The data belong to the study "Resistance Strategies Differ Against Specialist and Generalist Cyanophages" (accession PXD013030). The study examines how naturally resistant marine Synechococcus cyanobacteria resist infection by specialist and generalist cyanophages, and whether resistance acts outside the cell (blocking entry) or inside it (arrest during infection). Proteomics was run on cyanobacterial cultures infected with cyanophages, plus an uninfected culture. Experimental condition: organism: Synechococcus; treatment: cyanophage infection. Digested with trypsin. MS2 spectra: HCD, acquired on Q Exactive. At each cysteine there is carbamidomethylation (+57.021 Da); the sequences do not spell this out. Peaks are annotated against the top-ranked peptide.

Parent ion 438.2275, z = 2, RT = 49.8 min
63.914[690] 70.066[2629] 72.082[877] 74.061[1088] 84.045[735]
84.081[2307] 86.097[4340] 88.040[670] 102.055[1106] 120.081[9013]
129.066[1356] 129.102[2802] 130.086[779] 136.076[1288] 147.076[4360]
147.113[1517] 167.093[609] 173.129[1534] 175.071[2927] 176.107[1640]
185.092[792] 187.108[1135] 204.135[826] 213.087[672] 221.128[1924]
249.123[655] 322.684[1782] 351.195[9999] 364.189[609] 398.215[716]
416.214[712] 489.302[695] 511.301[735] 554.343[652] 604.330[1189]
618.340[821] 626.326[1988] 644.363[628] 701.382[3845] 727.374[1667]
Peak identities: y1+ +K 147.113; y4+ +QTL 489.302; y5+ +D 604.330; y6+ +P 701.382; y6++ 351.195; b2+ +SS 175.071; y1-H2O+ 129.102; y1-NH3+ 130.086; a2+ 147.076; int SP 185.092; int PD 213.087; immonium P 70.066; immonium T 74.061; immonium Q-NH3 84.045; immonium K-NH3 84.081; immonium L/I 86.097; immonium D 88.040
Sequence: SSPDQTLK
Posterior probability: 99%
Other candidates: nothing close
Chemical formula: C36H62N10O15
Matched intensity: 56%
Residues whose order the peaks leave open: Q5-L7